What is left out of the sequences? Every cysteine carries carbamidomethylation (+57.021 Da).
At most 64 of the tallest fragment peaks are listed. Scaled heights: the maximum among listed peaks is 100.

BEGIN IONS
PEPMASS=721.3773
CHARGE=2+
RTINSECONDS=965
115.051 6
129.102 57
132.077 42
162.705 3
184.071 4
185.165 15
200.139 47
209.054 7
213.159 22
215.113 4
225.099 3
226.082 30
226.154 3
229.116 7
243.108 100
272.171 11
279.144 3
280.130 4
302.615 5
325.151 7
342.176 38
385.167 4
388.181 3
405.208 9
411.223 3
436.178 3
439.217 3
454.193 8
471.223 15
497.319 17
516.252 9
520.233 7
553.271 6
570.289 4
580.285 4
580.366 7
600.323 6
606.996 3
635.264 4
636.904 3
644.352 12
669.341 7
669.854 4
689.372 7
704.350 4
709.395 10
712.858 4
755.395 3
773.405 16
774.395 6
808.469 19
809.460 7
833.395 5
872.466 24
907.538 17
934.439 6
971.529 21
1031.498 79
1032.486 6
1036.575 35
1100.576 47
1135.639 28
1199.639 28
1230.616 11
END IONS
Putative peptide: NQVEVVEM(+15.99)PKPR (99%)
Chemical formula: C61H104N18O20S
Monoisotopic mass: 1440.7395 Da
Precursor mass error: +0.4 ppm
Bonds covered: 8 of 11
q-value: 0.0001
Protein: Alcohol dehydrogenase-like N-terminal domain-containing protein (ASPBRDRAFT_45633, A0A1L9UCB3)
Residues: 50-61
Organism: Aspergillus brasiliensis
Measured neutral mass: 1440.740 Da
What each peak is: 215.113 (a2); 225.099 (b2-H2O); 226.082 (b2-NH3); 226.154 (internal PK); 229.116 (internal VE); 243.108 (b2); 272.171 (y2); 325.151 (b3-NH3); 342.176 (b3); 454.193 (b4-NH3); 471.223 (b4); 497.319 (y4); 570.289 (b5); 600.323 (y10^2); 644.352 (y5); 689.372 (precursor-CH4SO^2); 709.395 (y6-CH4SO); 712.858 (precursor-NH3^2); 755.395 (y6-H2O); 773.405 (y6); 808.469 (y7-CH4SO); 872.466 (y7); 907.538 (y8-CH4SO); 971.529 (y8); 1036.575 (y9-CH4SO); 1100.576 (y9); 1135.639 (y10-CH4SO); 1199.639 (y10)
Looks chimeric with: LVAKPTVVDDNGSK (2+, m/z 721.90): 213.159 (b2); 405.208 (y4); 520.233 (y5); 635.264 (y6); 833.395 (y8); 1031.498 (y10)

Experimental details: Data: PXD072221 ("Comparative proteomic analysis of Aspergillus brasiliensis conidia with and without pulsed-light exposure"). The sample under study is from Aspergillus brasiliensis CBS 101740. Recorded for this sample: strain: CBS 101740; material: conidia; treatment: pulsed light; dose: 1.24 J/cm2. Digestion: trypsin. Source instrument: Q Exactive HF.